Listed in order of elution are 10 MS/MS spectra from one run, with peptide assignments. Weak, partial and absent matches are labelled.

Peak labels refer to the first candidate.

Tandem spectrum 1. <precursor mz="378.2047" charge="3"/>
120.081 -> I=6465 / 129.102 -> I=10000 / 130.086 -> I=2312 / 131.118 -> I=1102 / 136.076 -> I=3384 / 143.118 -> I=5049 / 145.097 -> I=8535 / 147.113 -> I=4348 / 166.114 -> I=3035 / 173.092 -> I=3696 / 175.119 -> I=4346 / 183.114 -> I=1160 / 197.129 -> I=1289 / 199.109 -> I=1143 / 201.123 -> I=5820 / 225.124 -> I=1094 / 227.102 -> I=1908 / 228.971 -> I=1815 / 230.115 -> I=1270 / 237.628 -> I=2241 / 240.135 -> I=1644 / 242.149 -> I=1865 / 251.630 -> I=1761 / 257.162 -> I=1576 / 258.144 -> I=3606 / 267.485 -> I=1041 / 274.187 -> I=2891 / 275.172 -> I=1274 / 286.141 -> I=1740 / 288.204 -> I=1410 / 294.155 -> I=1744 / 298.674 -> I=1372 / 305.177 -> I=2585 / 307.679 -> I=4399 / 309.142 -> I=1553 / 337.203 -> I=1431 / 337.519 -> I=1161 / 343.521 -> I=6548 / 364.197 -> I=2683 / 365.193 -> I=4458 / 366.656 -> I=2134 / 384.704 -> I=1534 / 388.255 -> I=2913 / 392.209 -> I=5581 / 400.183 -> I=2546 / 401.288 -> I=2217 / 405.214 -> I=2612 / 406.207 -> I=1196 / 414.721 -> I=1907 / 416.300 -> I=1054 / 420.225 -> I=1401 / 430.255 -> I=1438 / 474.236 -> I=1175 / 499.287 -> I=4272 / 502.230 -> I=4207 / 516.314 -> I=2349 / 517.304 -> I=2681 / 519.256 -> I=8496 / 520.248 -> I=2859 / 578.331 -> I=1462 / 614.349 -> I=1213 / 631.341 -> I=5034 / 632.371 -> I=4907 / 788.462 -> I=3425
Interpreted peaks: 120.081 imm. F, 129.102 y1-H2O, 130.086 y1-NH3, 147.113 y1, 257.162 y2-H2O, 258.144 y2-NH3, 275.172 y2, 298.674 y5-H2O++, 307.679 y5++, 388.255 y3, 405.214 b3, 499.287 y4-H2O, 502.230 b4-NH3, 517.304 y4, 519.256 b4, 614.349 y5
Top candidate: FK(+14.02)DNPELQK (55%); FKD(+14.02)NPELQK (35%)

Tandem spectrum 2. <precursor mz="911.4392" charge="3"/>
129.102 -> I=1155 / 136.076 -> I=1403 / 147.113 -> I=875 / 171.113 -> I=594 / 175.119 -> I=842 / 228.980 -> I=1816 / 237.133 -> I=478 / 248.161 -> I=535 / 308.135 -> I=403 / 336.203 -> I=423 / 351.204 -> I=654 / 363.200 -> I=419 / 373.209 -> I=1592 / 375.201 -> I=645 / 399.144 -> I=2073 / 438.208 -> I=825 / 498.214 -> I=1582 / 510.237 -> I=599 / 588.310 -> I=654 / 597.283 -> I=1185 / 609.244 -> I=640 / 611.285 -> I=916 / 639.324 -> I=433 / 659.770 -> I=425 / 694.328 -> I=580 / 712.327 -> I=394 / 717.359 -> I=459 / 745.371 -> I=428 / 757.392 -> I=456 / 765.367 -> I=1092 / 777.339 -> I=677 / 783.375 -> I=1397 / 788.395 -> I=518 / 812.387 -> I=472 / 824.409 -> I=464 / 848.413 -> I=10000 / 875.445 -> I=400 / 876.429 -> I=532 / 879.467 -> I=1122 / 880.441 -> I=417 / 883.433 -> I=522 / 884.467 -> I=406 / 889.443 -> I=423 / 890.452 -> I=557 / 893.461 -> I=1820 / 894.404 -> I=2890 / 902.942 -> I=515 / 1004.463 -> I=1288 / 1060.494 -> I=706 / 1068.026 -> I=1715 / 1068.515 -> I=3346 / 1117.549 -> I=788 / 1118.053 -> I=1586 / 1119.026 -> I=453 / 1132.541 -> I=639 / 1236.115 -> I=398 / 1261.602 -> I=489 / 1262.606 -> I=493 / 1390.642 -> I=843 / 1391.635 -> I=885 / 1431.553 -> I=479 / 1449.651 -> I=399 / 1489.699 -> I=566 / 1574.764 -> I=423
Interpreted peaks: 136.076 imm. Y, 175.119 y1, 336.203 internal HVV, 375.201 y3, 399.144 b3, 498.214 b4, 597.283 b5, 694.328 b6, 717.359 y6, 745.371 y13++, 788.395 y7, 883.433 y15++, 889.443 y8, 890.452 y8 13C, 902.942 y16-H2O++, 1004.463 y9, 1068.026 y19++, 1117.549 y20++, 1118.053 y20++ 13C, 1132.541 y10, 1261.602 y11, 1262.606 y11 13C, 1390.642 y12, 1391.635 y12 13C, 1489.699 y13
Top candidate: TC(+57.02)HVVPSQGYLVEEKDTANLDAER as its M+1 isotope (99%)
Molecular formula: C115H183N33O42S | Calculated mass: 2730.2919 Da | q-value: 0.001 | Residues the ladder does not order: T1-H3, S7-G9, Y10-L11, N19-D21, A22-E23

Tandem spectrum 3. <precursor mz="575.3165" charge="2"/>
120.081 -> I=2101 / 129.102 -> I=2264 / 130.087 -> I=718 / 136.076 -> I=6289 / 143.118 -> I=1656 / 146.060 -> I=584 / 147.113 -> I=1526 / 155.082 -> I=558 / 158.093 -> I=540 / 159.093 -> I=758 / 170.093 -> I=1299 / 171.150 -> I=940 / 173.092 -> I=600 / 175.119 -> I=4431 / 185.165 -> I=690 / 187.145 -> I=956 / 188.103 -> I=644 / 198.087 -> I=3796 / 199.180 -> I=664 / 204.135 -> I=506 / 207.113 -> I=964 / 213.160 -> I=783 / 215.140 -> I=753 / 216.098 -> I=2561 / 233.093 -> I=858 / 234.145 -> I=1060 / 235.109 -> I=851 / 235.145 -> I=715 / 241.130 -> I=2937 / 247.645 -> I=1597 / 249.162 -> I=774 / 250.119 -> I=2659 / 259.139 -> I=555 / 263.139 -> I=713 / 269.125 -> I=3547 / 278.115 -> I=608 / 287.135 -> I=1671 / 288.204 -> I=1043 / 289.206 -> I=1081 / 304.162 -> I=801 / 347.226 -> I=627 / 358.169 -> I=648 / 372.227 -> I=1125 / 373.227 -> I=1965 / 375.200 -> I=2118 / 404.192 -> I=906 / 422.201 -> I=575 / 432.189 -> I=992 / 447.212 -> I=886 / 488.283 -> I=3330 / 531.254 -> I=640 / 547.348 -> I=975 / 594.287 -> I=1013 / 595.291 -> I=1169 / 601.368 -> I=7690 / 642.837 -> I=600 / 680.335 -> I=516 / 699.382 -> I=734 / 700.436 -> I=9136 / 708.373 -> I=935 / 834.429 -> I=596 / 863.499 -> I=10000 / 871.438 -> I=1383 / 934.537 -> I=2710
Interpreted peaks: 136.076 imm. Y, 155.082 internal TA-H2O, 158.093 y1-NH3, 173.092 internal TA, 175.119 y1, 185.165 internal VL-CO, 188.103 a3, 198.087 b3-H2O, 207.113 internal AY-CO, 213.160 internal VL, 216.098 b3, 235.109 internal AY, 235.145 internal YV-CO, 259.139 a4, 263.139 internal YV, 269.125 b4-H2O, 287.135 b4, 358.169 y3-NH3, 375.200 y3, 432.189 b5-H2O, 488.283 y4, 531.254 b6-H2O, 601.368 y5, 700.436 y6, 863.499 y7, 934.537 y8
Top candidate: GGTAYVLLGE(+14.02)R (80%); another sequence or form (20%)

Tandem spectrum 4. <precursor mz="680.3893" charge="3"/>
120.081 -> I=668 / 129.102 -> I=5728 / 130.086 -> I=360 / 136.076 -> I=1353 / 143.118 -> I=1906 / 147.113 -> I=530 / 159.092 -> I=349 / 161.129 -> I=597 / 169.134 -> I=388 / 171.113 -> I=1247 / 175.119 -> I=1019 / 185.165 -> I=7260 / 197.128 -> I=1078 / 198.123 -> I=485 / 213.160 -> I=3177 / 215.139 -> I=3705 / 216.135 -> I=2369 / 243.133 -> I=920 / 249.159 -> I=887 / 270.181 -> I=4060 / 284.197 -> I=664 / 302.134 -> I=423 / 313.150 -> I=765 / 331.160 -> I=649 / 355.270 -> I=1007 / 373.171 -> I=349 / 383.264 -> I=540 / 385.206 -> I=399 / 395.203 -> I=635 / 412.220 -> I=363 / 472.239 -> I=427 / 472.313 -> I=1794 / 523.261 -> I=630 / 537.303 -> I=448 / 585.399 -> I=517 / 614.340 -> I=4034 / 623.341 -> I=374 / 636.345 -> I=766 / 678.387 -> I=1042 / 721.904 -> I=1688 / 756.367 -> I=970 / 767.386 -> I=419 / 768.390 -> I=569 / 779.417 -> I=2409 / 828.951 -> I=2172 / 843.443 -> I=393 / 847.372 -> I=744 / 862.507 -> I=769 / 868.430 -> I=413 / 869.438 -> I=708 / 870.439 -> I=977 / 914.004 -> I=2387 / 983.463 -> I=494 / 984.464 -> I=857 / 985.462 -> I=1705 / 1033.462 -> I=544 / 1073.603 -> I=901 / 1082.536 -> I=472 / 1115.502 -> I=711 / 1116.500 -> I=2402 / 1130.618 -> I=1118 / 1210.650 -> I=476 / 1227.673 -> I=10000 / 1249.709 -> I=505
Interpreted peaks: no ion series assigned
Top candidate: none found

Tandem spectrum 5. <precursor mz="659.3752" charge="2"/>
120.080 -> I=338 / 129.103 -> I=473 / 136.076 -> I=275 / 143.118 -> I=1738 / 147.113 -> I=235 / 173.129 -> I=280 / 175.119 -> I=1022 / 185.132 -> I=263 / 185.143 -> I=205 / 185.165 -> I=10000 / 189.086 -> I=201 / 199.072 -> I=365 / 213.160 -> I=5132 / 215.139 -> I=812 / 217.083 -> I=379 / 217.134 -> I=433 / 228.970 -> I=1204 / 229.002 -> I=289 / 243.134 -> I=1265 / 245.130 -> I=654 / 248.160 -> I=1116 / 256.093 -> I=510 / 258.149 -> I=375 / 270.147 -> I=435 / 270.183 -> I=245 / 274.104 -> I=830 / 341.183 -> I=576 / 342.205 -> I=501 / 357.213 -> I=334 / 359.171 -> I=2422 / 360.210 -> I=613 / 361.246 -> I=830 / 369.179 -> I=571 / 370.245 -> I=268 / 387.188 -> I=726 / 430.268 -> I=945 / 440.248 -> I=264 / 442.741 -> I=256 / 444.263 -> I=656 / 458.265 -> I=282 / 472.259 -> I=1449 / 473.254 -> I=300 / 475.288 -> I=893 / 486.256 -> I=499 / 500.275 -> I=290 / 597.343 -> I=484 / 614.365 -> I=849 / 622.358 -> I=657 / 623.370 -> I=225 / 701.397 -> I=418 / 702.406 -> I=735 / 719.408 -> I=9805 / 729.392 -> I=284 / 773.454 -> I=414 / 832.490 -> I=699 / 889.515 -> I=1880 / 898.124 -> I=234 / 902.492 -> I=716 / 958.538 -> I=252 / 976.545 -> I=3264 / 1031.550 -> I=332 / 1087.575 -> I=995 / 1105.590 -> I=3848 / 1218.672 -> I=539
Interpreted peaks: 120.080 imm. F, 185.165 a2, 189.086 internal ES-CO, 199.072 internal ES-H2O, 213.160 b2, 215.139 internal LE-CO, 217.083 internal ES, 217.134 internal PF-CO, 243.134 internal LE, 245.130 internal PF, 248.160 y2, 256.093 internal ESG-H2O, 274.104 internal ESG, 342.205 b3, 359.171 internal PFN, 360.210 y6++, 361.246 y3, 370.245 internal NLK(+14.02), 387.188 internal LESG, 458.265 y4-NH3, 472.259 internal LPFN, 475.288 y4, 486.256 b5, 614.365 internal PFNLK(+14.02), 622.358 y5, 701.397 y6-H2O, 719.408 y6, 832.490 y7, 889.515 y8, 958.538 y9-H2O, 976.545 y9, 1087.575 y10-H2O, 1105.590 y10, 1218.672 y11
Top candidate: VLESGLPFNLK(+14.02)S (90%)
Molecular formula: C61H100N14O18 | Calculated mass: 1316.7340 Da | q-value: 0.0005 | Residues the ladder does not order: K11-S12

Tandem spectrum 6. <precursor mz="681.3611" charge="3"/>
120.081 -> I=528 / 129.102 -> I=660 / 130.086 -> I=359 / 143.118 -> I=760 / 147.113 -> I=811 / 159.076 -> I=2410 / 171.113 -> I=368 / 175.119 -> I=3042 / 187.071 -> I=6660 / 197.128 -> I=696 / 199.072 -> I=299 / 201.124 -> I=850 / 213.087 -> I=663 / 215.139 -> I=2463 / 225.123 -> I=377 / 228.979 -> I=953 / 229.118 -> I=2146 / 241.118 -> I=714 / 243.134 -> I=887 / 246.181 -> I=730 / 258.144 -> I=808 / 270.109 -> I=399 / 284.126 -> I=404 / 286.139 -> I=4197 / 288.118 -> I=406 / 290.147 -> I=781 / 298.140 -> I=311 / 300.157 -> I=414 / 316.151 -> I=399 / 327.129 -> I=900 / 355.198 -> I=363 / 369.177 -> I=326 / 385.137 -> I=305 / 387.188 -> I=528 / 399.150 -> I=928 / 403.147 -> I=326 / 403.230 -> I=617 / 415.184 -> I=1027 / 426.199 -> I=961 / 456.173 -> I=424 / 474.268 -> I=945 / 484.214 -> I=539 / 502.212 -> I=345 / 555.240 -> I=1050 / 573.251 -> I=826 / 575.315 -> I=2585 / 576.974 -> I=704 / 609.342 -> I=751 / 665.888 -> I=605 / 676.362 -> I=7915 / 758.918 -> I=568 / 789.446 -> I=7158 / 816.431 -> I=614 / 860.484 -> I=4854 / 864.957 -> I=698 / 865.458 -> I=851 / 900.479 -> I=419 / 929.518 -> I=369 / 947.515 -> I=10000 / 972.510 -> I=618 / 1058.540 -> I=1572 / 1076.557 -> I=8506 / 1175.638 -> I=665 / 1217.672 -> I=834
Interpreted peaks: 120.081 imm. F, 129.102 y1-H2O, 130.086 y1-NH3, 147.113 y1, 215.139 a2, 225.123 b2-H2O, 243.134 b2, 246.181 y2, 576.974 y15+++, 609.342 y10++, 665.888 y11++, 758.918 y13++, 816.431 y14++, 864.957 y15++, 865.458 y15++ 13C, 900.479 y16++, 1217.672 y10
Top candidate: EIAPDADIPVK(+14.02)VEEFEVK (15%); EIAPDADIPVKVE(+14.02)EFEVK (10%); EIAPDADIPVKVEEFE(+14.02)VK (10%); EIAPDADIPVKVEE(+14.02)FEVK (10%); another sequence or form (55%)

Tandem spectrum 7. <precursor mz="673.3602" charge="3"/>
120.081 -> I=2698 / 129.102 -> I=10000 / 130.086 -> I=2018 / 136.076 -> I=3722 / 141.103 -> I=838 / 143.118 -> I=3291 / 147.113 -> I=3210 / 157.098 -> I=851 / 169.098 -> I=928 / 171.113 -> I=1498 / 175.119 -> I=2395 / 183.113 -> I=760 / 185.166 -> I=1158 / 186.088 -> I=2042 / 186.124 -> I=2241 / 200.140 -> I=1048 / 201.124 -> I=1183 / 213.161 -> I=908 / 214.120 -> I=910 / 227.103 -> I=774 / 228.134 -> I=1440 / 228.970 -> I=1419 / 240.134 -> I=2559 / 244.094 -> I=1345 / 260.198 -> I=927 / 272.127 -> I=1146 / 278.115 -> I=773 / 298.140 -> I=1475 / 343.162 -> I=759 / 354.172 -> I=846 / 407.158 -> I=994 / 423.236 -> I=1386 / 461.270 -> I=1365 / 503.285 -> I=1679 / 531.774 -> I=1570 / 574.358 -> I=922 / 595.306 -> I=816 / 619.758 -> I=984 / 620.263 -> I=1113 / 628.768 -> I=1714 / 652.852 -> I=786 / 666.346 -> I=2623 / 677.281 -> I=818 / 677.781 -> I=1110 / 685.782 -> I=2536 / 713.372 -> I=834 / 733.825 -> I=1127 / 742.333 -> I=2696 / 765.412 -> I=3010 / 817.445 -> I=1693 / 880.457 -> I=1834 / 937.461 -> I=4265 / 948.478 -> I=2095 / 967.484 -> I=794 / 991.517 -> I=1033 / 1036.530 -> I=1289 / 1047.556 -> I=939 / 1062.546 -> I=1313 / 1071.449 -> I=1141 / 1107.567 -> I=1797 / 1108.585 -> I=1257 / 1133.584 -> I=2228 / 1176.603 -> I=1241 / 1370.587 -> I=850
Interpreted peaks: 129.102 y1-H2O, 130.086 y1-NH3, 147.113 y1, 240.134 b2-H2O, 354.172 b3-H2O, 461.270 y5, 574.358 y6, 652.852 y12++, 713.372 b6, 817.445 y8, 880.457 y16++, 948.478 y9, 1047.556 y10, 1176.603 y11
Top candidate: EKNLDIKEVMNEISGAVK as its M+1 isotope (99%)
Molecular formula: C86H149N23O30S | Calculated mass: 2016.0561 Da | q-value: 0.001 | Residues the ladder does not order: E1-K2, N3-I6, N11-E12, S14-V17

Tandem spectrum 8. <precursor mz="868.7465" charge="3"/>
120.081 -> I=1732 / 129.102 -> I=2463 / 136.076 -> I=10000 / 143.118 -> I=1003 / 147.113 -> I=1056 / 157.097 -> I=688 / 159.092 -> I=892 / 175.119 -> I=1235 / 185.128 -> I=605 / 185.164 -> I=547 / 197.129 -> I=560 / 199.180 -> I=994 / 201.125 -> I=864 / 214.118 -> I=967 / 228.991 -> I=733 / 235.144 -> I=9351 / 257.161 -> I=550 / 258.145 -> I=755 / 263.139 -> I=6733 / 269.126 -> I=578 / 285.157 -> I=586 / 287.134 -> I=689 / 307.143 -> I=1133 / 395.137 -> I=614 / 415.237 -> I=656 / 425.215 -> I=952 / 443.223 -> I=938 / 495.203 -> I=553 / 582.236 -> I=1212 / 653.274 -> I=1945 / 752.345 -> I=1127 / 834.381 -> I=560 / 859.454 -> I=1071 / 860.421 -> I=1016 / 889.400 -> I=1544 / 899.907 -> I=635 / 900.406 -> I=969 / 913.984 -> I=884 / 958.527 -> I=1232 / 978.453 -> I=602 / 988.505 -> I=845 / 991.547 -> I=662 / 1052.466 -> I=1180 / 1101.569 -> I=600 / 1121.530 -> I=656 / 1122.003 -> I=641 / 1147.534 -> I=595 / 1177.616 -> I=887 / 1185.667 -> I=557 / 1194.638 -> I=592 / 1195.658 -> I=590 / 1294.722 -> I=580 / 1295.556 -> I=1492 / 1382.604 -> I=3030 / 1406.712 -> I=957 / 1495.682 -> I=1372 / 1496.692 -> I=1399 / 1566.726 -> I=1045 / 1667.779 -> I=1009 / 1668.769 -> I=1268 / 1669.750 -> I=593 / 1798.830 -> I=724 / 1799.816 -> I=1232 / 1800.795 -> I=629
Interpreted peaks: 129.102 y1-H2O, 136.076 imm. Y, 147.113 y1, 157.097 internal VG, 159.092 imm. W, 185.128 internal AI, 214.118 internal VGG, 235.144 a2, 258.145 internal TGV, 263.139 b2, 285.157 internal VGGA, 287.134 internal GGAT, 307.143 y2, 495.203 y4, 582.236 y5, 653.274 y6, 752.345 y7, 834.381 y15++, 889.400 y8, 899.907 y16++, 900.406 y16++ 13C, 1052.466 y9, 1382.604 y12, 1495.682 y13, 1496.692 y13 13C, 1566.726 y14, 1667.779 y15, 1668.769 y15 13C, 1798.830 y16
Top candidate: VYVGGATGVMTAIAGW(+15.99)YHVASGMC(+57.02)K as its M+2 isotope (99%)
Molecular formula: C115H176N30O33S3 | Calculated mass: 2601.2178 Da | Residues the ladder does not order: V1-Y2, V3-V9, A14-W16, G22-M23

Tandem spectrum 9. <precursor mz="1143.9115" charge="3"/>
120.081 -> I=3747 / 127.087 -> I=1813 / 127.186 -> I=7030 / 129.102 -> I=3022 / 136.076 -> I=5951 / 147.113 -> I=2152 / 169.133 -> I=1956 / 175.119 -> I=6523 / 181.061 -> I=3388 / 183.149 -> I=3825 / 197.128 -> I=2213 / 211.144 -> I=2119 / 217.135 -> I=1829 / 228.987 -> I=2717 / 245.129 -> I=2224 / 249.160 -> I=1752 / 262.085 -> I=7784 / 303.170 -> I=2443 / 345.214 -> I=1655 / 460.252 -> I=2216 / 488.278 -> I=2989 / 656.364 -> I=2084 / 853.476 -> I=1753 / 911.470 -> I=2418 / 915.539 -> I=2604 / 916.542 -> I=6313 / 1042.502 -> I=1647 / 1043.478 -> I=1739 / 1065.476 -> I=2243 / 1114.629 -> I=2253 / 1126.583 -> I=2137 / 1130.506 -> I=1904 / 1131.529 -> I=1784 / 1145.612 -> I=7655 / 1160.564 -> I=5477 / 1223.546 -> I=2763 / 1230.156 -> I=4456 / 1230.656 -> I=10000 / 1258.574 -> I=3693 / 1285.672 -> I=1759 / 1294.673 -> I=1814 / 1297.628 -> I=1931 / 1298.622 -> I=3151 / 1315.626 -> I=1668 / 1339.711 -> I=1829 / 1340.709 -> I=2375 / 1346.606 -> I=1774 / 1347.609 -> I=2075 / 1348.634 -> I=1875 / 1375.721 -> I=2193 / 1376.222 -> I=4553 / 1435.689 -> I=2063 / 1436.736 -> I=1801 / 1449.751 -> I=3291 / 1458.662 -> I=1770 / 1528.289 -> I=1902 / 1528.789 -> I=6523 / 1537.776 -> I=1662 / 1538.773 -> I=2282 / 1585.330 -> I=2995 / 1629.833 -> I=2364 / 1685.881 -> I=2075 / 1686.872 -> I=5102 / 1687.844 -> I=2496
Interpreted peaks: 120.081 imm. F, 136.076 imm. Y, 175.119 y1, 262.085 b2, 1230.156 y21++, 1230.656 y21++ 13C, 1285.672 y22-NH3++, 1340.709 y11-H2O, 1375.721 y23++, 1376.222 y23++ 13C, 1528.289 y26++, 1528.789 y26++ 13C
Top candidate: NM(+15.99)IGTFYQPSLILDDLSFLDTLP(+15.99)TEELRR (15%); NM(+15.99)IGTFYQP(+15.99)SLILDDLSFLDTLPTEELRR (15%); another sequence or form (70%)

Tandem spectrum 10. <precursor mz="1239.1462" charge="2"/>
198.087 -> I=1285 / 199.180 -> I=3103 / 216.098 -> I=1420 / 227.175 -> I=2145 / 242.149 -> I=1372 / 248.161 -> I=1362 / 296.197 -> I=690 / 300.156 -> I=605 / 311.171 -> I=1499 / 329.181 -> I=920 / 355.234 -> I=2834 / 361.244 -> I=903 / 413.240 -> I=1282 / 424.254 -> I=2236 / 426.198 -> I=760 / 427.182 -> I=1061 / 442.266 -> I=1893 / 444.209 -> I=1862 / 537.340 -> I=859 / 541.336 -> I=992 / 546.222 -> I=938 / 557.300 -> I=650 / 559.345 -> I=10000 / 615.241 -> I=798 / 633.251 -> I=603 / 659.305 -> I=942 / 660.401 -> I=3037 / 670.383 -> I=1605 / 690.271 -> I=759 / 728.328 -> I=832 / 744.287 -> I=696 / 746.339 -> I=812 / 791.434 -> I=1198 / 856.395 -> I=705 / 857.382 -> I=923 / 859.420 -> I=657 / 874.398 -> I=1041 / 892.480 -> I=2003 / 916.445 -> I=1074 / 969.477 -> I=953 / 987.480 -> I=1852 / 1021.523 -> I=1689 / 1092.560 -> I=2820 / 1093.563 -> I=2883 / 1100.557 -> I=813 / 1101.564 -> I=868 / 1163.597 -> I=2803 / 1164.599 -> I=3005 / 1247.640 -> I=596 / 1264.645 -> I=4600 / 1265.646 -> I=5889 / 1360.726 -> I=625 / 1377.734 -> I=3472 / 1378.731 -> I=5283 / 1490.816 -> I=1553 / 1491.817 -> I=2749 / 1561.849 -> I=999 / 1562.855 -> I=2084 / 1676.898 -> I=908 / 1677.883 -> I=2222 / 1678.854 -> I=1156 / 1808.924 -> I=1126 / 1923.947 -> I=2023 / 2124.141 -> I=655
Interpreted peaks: no ion series assigned
Top candidate: not identified

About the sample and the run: Conditions of this sample: organism: Metallosphaera javensis; material: whole cells; treatment: none (host monoculture). Proteins were cut into peptides with trypsin. For these measurements the instrument was Orbitrap Exploris 480 and fragmentation was done by HCD.